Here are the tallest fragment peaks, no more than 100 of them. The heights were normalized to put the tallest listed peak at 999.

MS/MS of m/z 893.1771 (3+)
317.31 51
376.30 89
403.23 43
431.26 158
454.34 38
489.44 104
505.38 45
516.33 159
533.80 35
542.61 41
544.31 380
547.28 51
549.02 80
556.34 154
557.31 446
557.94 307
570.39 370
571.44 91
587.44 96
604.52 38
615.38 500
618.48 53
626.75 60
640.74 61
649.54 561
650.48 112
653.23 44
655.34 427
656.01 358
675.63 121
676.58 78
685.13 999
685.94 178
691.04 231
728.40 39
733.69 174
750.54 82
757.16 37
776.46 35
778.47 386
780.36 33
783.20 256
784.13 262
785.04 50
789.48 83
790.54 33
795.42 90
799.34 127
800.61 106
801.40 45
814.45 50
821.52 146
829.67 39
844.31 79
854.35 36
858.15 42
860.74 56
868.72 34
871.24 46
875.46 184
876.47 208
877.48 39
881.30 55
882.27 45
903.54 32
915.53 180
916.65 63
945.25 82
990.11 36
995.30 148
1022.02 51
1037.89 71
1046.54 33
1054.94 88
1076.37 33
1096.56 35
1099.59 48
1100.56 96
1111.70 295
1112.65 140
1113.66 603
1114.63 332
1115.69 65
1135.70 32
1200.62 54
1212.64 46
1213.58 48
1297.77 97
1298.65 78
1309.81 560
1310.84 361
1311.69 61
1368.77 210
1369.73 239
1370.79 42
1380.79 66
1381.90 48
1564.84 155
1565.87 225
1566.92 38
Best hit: [TMT6plex]-NILPM[Oxidation]TPVWAPVPNLNADLK[TMT6plex]
Confidence: almost certain
Elemental formula: C118[13C]8H203N27[15N]2O32S | Precursor error: +0.6 ppm | Cleavages seen: 12 of 19 | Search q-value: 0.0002 | From protein: Protein transport protein Sec24B (SEC24B, O95487) | Taxon: Homo sapiens | Observed mass: 2676.509 Da | Stretches of unproven order: N1-L3, P4-M5, P7-V8, P13-L15, N16-A17
Fragment annotation:
376.30 y1+
489.44 y2+
604.52 y3+
789.48 y5+
1113.66 y8+
557.31 y8++
1212.64 y9+
1309.81 y10+
655.34 y10++
1380.79 y11+
691.04 y11++
784.13 y12++
1054.94 y17++
570.39 b3+
814.45 b5+
915.53 b6+
1111.70 b8+
556.34 b8++
1297.77 b9+
1368.77 b10+
685.13 b10++
733.69 b11++
1564.84 b12+
783.20 b12++
945.25 b15++
587.44 y3-NH3+
649.54 b9++ or b4-H2O+
571.44 b3+ M+1
790.54 y5+ M+1
916.65 b6+ M+1
1112.65 b8+ M+1
1114.63 y8+ M+1
1298.65 b9+ M+1
1310.84 y10+ M+1
1381.90 y11+ M+1

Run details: The sample derives from Homo sapiens. Experimental condition: fraction: 2. The digestion used trypsin. Acquisition details: instrument Orbitrap Fusion Lumos, fragmentation CID. The fragment scans are low resolution (about ±0.5 m/z).